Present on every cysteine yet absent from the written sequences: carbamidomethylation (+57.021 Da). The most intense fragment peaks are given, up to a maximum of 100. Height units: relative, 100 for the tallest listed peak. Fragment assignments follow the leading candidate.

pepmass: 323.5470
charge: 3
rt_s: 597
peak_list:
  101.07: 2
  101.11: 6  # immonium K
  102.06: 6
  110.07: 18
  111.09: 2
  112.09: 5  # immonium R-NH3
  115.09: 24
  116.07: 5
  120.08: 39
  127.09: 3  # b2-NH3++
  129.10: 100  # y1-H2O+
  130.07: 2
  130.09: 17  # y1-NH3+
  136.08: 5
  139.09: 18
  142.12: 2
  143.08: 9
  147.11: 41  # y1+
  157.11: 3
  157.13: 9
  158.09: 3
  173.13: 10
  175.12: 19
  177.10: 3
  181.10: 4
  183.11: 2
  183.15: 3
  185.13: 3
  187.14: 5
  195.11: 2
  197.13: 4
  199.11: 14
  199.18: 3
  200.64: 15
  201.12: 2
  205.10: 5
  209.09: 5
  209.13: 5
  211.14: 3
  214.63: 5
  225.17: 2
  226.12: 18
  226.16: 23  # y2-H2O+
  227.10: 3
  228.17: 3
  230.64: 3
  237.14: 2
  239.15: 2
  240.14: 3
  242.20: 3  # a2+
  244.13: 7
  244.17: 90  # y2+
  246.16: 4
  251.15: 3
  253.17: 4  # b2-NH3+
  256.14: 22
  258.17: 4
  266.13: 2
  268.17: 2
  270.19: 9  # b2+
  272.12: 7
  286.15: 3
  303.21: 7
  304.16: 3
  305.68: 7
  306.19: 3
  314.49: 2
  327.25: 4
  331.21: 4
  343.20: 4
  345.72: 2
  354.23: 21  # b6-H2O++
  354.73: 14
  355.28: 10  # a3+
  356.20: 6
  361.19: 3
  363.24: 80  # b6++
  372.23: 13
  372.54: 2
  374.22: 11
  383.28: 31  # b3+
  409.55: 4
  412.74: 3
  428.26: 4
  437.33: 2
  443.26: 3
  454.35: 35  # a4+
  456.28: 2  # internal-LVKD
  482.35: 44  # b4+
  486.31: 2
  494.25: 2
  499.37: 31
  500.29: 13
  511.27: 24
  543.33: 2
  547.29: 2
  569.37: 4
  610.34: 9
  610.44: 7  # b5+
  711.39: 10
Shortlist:
1) RLLVKDPK, high, 99%
Formula: C44H81N13O11
Calculated mass: 967.6179 Da
Precursor error: +1.4 ppm
Explained intensity: 49%
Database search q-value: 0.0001
Measured neutral mass: 967.619 Da
Order not fixed by the main ion series: R1-L2

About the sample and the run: The sample was obtained from Homo sapiens. The sample: treatment: anti-DDX4 immunoprecipitation; extract: immunoprecipitate. Proteins were subjected to digestion with trypsin. Instrument used: LTQ Orbitrap Elite. Fragmentation used: HCD.